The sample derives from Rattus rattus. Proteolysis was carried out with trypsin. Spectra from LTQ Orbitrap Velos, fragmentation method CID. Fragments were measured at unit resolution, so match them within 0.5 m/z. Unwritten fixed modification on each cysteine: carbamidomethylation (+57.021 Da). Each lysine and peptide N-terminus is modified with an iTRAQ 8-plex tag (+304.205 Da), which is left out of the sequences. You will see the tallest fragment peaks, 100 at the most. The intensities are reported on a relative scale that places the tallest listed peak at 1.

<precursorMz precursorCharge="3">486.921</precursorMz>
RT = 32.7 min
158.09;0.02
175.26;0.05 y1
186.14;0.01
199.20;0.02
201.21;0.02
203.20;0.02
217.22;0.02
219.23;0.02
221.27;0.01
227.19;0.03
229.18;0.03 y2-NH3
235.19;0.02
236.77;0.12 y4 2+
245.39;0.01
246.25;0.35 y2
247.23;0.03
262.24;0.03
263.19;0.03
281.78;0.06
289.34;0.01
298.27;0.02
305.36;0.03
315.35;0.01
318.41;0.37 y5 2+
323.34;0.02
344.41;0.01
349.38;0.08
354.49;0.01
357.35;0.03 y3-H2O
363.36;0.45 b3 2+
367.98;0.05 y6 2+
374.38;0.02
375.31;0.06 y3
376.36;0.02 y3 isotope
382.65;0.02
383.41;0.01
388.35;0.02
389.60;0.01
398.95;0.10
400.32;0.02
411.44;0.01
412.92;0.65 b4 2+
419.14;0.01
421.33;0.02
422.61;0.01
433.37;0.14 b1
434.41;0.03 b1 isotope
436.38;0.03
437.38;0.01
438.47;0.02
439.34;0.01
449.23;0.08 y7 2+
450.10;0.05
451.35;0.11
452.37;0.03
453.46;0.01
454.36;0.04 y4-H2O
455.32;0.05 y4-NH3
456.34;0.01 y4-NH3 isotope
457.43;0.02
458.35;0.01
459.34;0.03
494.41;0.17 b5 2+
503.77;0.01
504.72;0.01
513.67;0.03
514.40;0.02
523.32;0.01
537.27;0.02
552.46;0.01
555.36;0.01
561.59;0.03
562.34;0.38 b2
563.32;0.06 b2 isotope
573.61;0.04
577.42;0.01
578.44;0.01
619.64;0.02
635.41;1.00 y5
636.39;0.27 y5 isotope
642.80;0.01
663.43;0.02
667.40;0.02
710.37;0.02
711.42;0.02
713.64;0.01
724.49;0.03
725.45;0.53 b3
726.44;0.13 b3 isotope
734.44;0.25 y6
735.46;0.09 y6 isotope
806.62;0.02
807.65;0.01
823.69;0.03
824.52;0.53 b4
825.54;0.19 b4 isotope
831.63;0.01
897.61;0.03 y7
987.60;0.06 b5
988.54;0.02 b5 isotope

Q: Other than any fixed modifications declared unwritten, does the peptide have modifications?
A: No, none.

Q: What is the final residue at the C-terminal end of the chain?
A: R, that is, arginine.

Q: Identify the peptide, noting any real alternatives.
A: QEYVYPEAR, probability 99%

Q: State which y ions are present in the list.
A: y1, y2, y3, y4, y5, y6 and y7.